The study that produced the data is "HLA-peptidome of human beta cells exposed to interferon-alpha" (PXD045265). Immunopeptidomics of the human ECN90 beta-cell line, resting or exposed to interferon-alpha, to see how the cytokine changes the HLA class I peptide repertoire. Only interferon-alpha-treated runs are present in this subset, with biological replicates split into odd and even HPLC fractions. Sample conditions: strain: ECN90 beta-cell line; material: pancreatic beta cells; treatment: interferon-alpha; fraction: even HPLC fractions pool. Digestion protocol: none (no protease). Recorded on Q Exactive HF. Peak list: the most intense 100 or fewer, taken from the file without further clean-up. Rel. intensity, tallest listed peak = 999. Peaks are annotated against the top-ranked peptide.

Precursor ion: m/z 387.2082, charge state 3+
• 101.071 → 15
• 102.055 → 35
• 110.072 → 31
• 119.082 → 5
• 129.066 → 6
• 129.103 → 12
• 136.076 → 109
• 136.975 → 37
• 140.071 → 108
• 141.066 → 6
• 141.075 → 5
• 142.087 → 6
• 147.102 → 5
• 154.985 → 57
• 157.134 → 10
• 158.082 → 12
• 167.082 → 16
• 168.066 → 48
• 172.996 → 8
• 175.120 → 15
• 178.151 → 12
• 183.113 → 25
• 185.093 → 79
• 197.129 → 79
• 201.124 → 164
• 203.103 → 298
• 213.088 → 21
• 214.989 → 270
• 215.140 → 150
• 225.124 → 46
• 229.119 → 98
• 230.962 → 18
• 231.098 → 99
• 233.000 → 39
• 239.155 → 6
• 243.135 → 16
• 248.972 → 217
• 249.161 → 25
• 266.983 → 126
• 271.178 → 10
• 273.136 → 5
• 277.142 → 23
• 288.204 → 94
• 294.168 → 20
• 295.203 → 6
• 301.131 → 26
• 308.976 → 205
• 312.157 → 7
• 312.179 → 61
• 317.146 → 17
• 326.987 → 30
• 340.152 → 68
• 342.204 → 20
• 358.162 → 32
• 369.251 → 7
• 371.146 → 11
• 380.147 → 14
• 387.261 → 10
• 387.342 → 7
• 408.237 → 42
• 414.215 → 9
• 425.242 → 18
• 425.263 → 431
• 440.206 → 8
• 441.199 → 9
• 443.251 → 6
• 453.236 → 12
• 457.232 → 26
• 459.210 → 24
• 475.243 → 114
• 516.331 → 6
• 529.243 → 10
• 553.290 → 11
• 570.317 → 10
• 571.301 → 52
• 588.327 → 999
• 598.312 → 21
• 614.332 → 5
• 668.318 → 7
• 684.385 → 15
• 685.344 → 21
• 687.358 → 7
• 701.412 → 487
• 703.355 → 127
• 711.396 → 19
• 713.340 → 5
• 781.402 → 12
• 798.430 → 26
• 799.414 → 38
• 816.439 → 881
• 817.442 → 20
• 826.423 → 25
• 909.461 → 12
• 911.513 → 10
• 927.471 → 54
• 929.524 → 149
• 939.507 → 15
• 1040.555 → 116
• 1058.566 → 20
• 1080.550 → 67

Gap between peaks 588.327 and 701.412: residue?
Peak-to-peak difference 113.085; matches leucine or isoleucine (L/I), residue mass 113.084.

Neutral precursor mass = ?
1158.603 Da, where the mass equals 3 times (m/z − 1.00728).

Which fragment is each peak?
288.204 (y2 +RI) | 425.263 (y3 +H) | 588.327 (y4 +Y) | 701.412 (y5 +I) | 816.439 (y6 +D) | 929.524 (y7 +L) | 1058.566 (y8 +E) | 231.098 (b2 +TE) | 459.210 (b4 +LD) | 271.178 (y2-NH3) | 408.237 (y3-NH3) | 570.317 (y4-H2O) | 571.301 (y4-NH3) | 684.385 (y5-NH3) | 798.430 (y6-H2O) | 799.414 (y6-NH3) | 911.513 (y7-H2O) | 1040.555 (y8-H2O) | 213.088 (b2-H2O) | 441.199 (b4-H2O) | 203.103 (a2) | 201.124 (internal LD-CO) | 215.140 (internal EL-CO) | 225.124 (internal EL-H2O) | 229.119 (internal LD) | 243.135 (internal EL) | 273.136 (internal YH-CO) | 294.168 (internal HR) | 301.131 (internal YH) | 340.152 (internal ELD-H2O) | 342.204 (internal LDI) | 358.162 (internal ELD) | 414.215 (internal IYH) | 457.232 (internal YHR) | 529.243 (internal DIYH) | 102.055 (imm(E)) | 110.072 (imm(H)) | 136.076 (imm(Y)) | 817.442 (y6 M+1)

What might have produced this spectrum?
TELDIYHRI
Assignment confidence: 99%

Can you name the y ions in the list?
y2, y3, y4, y5, y6, y7 and y8.

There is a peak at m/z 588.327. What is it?
m/z 588.327 is y4: the last 4 residues (YHRI), charge 1+.